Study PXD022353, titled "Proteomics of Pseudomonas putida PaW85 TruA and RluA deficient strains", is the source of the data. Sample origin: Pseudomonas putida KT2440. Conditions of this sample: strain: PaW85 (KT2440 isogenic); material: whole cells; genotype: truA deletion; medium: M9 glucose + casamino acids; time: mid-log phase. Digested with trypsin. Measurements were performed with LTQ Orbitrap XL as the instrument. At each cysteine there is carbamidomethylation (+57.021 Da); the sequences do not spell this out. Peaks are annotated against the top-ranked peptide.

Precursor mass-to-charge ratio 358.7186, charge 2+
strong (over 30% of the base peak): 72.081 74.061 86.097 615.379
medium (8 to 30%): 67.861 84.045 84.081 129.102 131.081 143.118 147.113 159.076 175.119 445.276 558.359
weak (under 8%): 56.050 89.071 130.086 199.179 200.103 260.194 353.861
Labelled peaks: a1 at 74.06, immonium K-NH3 at 84.08, immonium L/I at 86.10, y1-H2O at 129.10, y1-NH3 at 130.09, a2 at 131.08, y1 at 147.11, b2 at 159.08, y2 at 260.19, y4 at 445.28, y5 at 558.36, y6 at 615.38
Peptide: TGLANLK - 99%
Calculated monoisotopic mass: 715.4228 Da
Precursor error: -0.3 ppm
Matched intensity: 72%
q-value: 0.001
Source protein: DNA mismatch repair protein MutS (mutS, Q88ME7)
Residues: 457-463
Precursor neutral mass: 715.423 Da
Order not shown by the fragments: A4-N5